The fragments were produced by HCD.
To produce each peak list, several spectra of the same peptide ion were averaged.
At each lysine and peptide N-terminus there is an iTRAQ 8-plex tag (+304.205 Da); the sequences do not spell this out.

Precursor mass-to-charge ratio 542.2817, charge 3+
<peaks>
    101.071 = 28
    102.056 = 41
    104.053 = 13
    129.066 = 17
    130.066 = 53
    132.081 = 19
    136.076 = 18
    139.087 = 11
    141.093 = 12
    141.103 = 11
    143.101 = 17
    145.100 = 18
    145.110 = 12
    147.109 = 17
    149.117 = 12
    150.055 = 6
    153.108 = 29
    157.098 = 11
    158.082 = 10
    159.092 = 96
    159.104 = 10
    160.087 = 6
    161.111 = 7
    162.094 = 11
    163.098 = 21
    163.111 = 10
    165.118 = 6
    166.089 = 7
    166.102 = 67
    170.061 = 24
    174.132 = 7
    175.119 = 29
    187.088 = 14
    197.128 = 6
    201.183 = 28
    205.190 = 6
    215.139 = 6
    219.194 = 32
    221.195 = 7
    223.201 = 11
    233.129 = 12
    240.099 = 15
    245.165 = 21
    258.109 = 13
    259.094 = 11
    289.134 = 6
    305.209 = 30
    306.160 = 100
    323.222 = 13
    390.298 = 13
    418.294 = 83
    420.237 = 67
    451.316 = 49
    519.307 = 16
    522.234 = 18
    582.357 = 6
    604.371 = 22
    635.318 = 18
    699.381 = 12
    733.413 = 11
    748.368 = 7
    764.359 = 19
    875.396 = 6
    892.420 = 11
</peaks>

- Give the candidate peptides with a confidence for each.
  #1 IWEQELTDMR (near certain, 99%)

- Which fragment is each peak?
  immonium Q = 101.071, immonium E = 102.056, immonium M = 104.053, immonium W = 159.092, y1 = 175.119, y2-NH3 = 289.134, cleaved tag = 305.209, y2 = 306.160, a1 = 390.298, b1 = 418.294, y4 = 522.234, b2 = 604.371, y5 = 635.318, b3 = 733.413, y6 = 764.359, y7-NH3 = 875.396, y7 = 892.420

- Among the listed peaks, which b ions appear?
  b1, b2 and b3.

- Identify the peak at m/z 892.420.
  The m/z 892.420 peak is y7, meaning the last 7 residues (QELTDMR), charge 1+.

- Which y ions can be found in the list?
  y1, y2, y4, y5, y6 and y7.